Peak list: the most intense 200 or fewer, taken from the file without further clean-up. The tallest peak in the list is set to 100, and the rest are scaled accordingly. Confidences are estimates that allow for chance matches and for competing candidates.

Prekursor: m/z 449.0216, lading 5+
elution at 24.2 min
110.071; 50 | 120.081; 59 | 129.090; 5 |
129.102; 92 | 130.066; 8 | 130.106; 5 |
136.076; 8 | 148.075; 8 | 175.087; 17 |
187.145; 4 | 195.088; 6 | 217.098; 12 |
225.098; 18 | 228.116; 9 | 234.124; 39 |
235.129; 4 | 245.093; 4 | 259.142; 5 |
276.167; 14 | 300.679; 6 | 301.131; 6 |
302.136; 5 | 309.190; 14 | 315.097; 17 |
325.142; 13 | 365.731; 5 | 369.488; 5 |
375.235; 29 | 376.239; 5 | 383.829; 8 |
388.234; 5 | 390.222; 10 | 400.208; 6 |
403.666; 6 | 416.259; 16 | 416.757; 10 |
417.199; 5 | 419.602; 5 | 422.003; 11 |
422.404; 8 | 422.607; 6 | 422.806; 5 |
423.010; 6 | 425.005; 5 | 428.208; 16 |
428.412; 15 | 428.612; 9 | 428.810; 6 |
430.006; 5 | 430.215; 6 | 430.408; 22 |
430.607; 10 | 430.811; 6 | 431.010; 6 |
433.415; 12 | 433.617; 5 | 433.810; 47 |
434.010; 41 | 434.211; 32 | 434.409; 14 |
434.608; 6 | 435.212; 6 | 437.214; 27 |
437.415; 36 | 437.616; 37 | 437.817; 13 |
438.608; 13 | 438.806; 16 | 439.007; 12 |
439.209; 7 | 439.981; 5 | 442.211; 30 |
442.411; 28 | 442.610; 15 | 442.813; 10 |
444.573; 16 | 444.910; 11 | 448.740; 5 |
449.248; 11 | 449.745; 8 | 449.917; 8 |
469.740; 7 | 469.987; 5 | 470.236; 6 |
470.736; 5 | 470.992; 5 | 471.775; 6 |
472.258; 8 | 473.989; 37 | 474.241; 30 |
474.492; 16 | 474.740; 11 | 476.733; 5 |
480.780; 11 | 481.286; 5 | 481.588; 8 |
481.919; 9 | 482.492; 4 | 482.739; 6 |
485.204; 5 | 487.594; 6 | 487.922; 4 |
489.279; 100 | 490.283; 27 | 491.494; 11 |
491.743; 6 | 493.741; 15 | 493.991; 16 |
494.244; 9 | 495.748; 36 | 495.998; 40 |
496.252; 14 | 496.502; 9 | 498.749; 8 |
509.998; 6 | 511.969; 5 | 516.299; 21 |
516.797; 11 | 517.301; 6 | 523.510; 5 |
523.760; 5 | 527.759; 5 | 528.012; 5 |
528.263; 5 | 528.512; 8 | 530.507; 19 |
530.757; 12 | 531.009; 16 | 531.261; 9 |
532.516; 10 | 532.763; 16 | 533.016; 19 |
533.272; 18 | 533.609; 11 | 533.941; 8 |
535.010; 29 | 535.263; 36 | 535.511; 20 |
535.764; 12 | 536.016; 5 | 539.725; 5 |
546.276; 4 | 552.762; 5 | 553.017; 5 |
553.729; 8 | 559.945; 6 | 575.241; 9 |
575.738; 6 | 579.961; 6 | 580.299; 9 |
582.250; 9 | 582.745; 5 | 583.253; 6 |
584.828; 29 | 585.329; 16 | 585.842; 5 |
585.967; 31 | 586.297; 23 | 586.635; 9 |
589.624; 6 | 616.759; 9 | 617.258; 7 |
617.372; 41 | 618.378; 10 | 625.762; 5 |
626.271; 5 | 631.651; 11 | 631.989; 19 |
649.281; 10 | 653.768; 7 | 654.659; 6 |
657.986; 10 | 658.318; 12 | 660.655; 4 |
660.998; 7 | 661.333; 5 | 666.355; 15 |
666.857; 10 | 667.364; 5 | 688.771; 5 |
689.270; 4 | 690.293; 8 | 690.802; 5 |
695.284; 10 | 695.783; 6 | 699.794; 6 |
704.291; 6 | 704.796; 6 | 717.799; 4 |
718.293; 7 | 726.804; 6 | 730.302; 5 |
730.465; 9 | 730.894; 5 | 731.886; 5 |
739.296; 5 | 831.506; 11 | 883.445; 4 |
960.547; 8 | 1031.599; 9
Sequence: NFSHGTHEYHAETIKNVRT
P(correct): 0.99
Molecular formula: C97H145N31O31
Error: -0.3 ppm
Bonds covered: 15 of 18
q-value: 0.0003
Measured neutral mass: 2240.072 Da
Order not shown by the fragments: N1-F2, G5-T6, R18-T19
Peak identities:
imm. H	110.071
imm. F	120.081
imm. Y	136.076
a2	234.124
a2 isotope	235.129
b2-NH3	245.093
y2-NH3	259.142
y2	276.167
y5-NH3++	300.679
internal AET	302.136
y5++	309.190
y6++	365.731
y3	375.235
y3 isotope	376.239
y10+++	390.222
y7++	416.259
y7++ isotope	416.757
y11+++	444.573
y11+++ isotope	444.910
y8-H2O++	471.775
y4-NH3	472.258
y8++	480.780
y8++ isotope	481.286
y12+++	487.594
y4	489.279
y4 isotope	490.283
y9++	516.299
y9++ isotope	516.797
y9++ 2nd isotope	517.301
y13+++	533.272
y13+++ isotope	533.609
y13+++ 2nd isotope	533.941
y10++	584.828
y10++ isotope	585.329
y15+++	585.967
y15+++ isotope	586.297
y15+++ 2nd isotope	586.635
y5	617.372
y5 isotope	618.378
b6-H2O	626.271
y16+++	631.651
y16+++ isotope	631.989
y17+++	660.655
y11++	666.355
y11++ isotope	666.857
y11++ 2nd isotope	667.364
y6	730.465
y12++	730.894
y7	831.506
y8	960.547
y9	1031.599

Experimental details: Organisms in this study: Escherichia coli and Homo sapiens. The study asks whether proteasome-derived peptides act as antimicrobial defense peptides and how proteasome composition changes during bacterial infection. A549 lung epithelial cells were infected with Salmonella enterica for 1 or 4 hours in triplicate and analysed by whole-cell shotgun proteomics, peptidomics of proteasome-derived peptides (MAPP) and proteasome pull-down proteomics. Note that the peptides were measured with no protease digestion. Mass spectrometer Orbitrap Exploris 480, fragmentation HCD.